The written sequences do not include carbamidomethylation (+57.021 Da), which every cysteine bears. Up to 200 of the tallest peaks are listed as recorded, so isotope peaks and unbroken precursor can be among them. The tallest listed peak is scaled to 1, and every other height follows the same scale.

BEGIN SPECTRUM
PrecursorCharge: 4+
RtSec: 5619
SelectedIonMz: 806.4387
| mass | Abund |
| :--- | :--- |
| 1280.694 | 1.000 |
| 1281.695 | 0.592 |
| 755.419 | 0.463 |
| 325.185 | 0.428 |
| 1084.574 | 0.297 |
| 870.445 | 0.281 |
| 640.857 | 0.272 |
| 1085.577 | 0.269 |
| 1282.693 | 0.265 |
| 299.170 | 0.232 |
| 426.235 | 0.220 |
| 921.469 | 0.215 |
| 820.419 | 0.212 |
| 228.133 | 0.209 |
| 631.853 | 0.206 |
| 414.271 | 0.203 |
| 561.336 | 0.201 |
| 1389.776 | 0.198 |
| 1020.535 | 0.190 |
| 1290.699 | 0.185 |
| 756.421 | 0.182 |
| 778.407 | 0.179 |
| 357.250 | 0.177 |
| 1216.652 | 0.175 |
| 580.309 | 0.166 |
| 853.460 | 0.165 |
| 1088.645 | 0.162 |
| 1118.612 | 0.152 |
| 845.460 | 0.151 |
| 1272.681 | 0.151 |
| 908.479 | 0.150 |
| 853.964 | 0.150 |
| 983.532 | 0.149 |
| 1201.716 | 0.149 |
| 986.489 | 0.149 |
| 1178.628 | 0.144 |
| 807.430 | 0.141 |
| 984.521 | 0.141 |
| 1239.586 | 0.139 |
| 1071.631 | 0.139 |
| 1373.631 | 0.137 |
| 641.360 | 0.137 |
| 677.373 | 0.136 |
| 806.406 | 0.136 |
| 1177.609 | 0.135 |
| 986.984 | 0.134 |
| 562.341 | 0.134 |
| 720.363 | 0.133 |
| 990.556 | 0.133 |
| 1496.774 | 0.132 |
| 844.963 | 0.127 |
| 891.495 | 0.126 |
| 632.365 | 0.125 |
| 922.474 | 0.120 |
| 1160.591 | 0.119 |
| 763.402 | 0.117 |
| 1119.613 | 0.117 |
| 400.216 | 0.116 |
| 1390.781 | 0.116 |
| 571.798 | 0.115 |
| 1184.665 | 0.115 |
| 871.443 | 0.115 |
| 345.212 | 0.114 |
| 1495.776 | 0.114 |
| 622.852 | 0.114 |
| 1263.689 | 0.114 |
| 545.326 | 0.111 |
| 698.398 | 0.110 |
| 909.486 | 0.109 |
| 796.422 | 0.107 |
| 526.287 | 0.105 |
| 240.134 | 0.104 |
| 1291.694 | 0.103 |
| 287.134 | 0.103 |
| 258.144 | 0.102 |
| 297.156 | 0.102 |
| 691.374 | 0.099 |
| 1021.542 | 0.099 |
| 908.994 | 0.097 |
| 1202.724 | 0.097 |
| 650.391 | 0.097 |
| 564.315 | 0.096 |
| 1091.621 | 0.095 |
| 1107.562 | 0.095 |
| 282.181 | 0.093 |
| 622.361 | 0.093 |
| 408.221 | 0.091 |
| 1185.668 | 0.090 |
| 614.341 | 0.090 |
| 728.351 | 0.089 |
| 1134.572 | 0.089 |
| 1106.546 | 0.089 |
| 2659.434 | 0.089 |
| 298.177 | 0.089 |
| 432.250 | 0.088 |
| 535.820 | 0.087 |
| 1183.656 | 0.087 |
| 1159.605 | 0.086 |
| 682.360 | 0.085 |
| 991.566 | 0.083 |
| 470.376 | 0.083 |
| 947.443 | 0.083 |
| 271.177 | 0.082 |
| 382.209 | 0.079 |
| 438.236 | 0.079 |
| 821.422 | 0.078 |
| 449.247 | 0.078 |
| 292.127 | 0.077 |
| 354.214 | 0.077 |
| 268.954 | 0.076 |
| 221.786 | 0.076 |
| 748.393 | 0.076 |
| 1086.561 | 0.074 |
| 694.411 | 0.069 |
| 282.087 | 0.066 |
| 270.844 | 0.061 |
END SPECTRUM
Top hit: LGQTPTLHLDTLVQPLNTPVTLDGHFGPLK
ID confidence: high
Modifications: none
Formula: C147H236N38O43
Theoretical neutral mass: 3221.7448 Da
Precursor error: -5.9 ppm
Explained intensity: 59%
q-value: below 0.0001
Organism: Nitrospira moscoviensis
Measured neutral mass: 3221.726 Da
Stretches of unproven order: L1-Q3, P5-T11, P15-L16, P28-K30
What each peak is: 228.133 -> VQ internal | 271.177 -> a3 | 287.134 -> GQT internal | 298.177 -> TPV internal | 299.170 -> b3 | 325.185 -> VQP internal | 357.250 -> y3 | 382.209 -> b4-H2O | 400.216 -> b4 | 414.271 -> y4 | 426.235 -> PLNT internal | 449.247 -> PTLH internal | 526.287 -> PVTLD internal | 561.336 -> y5 | 562.341 -> y5 isotope | 580.309 -> b6-H2O | 631.853 -> y12-H2O 2+ | 640.857 -> y12 2+ | 641.360 -> y12 2+ isotope | 682.360 -> y13-H2O 2+ | 691.374 -> y13 2+ | 698.398 -> y6 | 748.393 -> y14 2+ | 755.419 -> y7 | 756.421 -> y7 isotope | 796.422 -> y15-NH3 2+ | 844.963 -> y16-NH3 2+ | 845.460 -> y16-NH3 2+ isotope | 853.460 -> y16 2+ | 853.964 -> y16 2+ isotope | 870.445 -> y8 | 871.443 -> y8 isotope | 908.479 -> y17-H2O 2+ | 908.994 -> y17-NH3 2+ | 983.532 -> y9 | 1084.574 -> y10 | 1085.577 -> y10 isotope | 1159.605 -> b11-H2O | 1160.591 -> b11-NH3 | 1177.609 -> b11 | 1183.656 -> y11 | 1184.665 -> y11 isotope | 1185.668 -> y11 2nd isotope | 1263.689 -> y12-NH3 | 1272.681 -> b12-H2O | 1280.694 -> y12 | 1281.695 -> y12 isotope | 1282.693 -> y12 2nd isotope | 1290.699 -> b12 | 1291.694 -> b12 isotope | 1389.776 -> b13 | 1390.781 -> b13 isotope | 1495.776 -> y14 | 1496.774 -> y14 isotope
Looks chimeric with: QAVLLLHALELPVVTGPEVYQK [z=3] - 438.236 -> y3 | 820.419 -> y7 | 921.469 -> y8 | 1020.535 -> y9 | 1088.645 -> b10 | 1216.652 -> y11

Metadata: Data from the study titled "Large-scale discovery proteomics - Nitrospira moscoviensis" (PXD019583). Organism: Nitrospira moscoviensis. Proteins were cut into peptides with trypsin. Recorded on Q Exactive.